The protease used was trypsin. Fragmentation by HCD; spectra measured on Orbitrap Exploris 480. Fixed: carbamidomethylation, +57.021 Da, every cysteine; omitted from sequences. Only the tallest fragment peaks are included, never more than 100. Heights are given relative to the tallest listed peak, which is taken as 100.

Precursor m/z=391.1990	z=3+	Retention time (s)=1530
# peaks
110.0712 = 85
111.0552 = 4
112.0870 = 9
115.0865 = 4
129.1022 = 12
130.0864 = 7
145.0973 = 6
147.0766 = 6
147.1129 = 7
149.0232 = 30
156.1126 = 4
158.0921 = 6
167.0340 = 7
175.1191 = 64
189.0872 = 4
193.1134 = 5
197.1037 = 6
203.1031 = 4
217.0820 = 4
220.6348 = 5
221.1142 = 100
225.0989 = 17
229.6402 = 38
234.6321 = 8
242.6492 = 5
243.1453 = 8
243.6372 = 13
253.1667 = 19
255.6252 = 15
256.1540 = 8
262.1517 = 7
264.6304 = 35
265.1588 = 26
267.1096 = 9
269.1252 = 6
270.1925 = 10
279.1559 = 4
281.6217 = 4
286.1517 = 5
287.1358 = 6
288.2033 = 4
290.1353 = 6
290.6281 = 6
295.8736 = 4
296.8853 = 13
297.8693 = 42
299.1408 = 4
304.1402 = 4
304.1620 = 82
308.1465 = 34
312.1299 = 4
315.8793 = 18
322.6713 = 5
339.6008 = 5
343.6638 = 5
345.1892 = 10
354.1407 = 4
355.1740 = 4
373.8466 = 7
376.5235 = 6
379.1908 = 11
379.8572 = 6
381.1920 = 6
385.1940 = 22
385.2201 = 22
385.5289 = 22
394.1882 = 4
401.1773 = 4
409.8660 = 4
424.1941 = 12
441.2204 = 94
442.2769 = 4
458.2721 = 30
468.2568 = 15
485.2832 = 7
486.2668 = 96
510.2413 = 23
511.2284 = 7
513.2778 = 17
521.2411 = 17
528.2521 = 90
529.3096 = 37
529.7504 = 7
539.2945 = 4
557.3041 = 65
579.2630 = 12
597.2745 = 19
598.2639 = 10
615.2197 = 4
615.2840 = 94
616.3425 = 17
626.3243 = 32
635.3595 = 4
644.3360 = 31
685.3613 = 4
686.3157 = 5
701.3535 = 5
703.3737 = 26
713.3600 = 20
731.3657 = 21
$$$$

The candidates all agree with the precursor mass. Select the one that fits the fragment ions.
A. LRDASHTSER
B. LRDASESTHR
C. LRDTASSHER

Answer: C

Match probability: 99%
Ion assignments: 221.1142 is y(3)++; 486.2668 is b(4); 615.2840 is y(5); 441.2204 is y(3); 528.2521 is y(4); 110.0712 is H immonium; 304.1620 is y(2); 557.3041 is b(5); 175.1191 is y(1); 529.3096 is a(5); 264.6304 is y(4)++; 308.1465 is y(5)++; 626.3243 is b(6)-H2O; 644.3360 is b(6); 458.2721 is a(4); 703.3737 is a(7); 510.2413 is y(4)-H2O; 385.5289 is precursor-H2O+++ isotope; 385.2201 is b(3); 385.1940 is precursor-H2O+++; 731.3657 is b(7); 713.3600 is b(7)-H2O; 253.1667 is b(2)-NH3; 597.2745 is y(5)-H2O; 521.2411 is y(9)-NH3++; 616.3425 is a(6); 225.0989 is SH internal; 468.2568 is b(4)-H2O; 255.6252 is y(4)-H2O++; 243.6372 is b(4)++; 424.1941 is y(3)-NH3; 270.1925 is b(2); 598.2639 is y(5)-NH3; 112.0870 is R-NH3 immonium; 267.1096 is HE internal; 234.6321 is b(4)-H2O++; 511.2284 is y(4)-NH3; 529.7504 is y(9)++; 158.0921 is y(1)-NH3; 197.1037 is SH-CO internal; 287.1358 is y(2)-NH3; 686.3157 is y(6); 193.1134 is b(3)++; 343.6638 is y(6)++; 286.1517 is y(2)-H2O; 322.6713 is b(6)++; 354.1407 is SHE internal; 394.1882 is y(7)++; 299.1408 is y(5)-H2O++; 312.1299 is SSH internal; 279.1559 is b(5)++; 539.2945 is b(5)-H2O; 189.0872 is DT-CO internal; 217.0820 is DT internal